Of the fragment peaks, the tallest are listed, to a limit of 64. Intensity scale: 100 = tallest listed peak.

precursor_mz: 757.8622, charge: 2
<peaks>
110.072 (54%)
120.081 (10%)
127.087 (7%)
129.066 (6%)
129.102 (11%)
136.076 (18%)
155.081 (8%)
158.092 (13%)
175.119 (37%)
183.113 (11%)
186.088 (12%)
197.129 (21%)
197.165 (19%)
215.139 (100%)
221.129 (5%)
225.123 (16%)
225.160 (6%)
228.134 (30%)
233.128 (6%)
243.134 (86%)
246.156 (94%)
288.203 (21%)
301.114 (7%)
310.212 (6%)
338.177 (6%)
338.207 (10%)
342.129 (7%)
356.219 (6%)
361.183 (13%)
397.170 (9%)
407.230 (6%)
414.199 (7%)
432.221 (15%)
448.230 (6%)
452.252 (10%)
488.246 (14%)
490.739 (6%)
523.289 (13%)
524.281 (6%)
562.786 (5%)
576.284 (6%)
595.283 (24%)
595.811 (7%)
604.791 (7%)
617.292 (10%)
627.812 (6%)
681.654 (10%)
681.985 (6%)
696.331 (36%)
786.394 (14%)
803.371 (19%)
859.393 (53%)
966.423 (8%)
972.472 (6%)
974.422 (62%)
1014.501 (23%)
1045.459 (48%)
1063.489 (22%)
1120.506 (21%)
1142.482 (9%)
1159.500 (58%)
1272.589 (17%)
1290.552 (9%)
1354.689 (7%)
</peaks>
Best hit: ELLNADYTYADAR
Estimated probability: 0.99
Elemental formula: C66H99N17O24; Calculated monoisotopic mass: 1513.7049 Da; Matched intensity: 65%; Backbone bonds with an ion: 11 of 12; Source protein: Uncharacterized protein (MXAN_5488, Q1D142); Protein positions: 336-348; Species: Myxococcus xanthus
Fragment ions: y(1)+ at 175.119, y(2)+ at 246.156, y(3)+ at 361.183, y(4)+ at 432.221, y(5)+ at 595.283, y(6)+ at 696.331, y(7)+ at 859.393, y(8)+ at 974.422, y(9)+ at 1045.459, y(10)+ at 1159.500, y(11)+ at 1272.589, b(2)+ at 243.134, b(3)+ at 356.219, y(1)-NH3+ at 158.092, y(10)-NH3+ at 1142.482, b(2)-H2O+ at 225.123, b(3)-H2O+ at 338.207, b(4)-H2O+ at 452.252, b(5)-H2O+ at 523.289, a(2)+ at 215.139, int(NA) at 186.088, int(LN) at 228.134, int(NAD) at 301.114, int(LNAD) at 414.199, imm Y at 136.076
Apparently also in the isolation window: LDARPQAFDHGPYWESPER (3+, m/z 757.69): y(4)+ at 488.246, y(5)+ at 617.292, y(6)+ at 803.371, b(9)+ at 1014.501, y(8)+ at 1063.489, y(9)+ at 1120.506

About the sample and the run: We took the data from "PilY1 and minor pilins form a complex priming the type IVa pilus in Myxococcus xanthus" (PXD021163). The sample analysed here came from Myxococcus xanthus DK 1622. Experimental condition: strain: DK1622 derivative. Proteolysis: trypsin. Instrument | Q Exactive.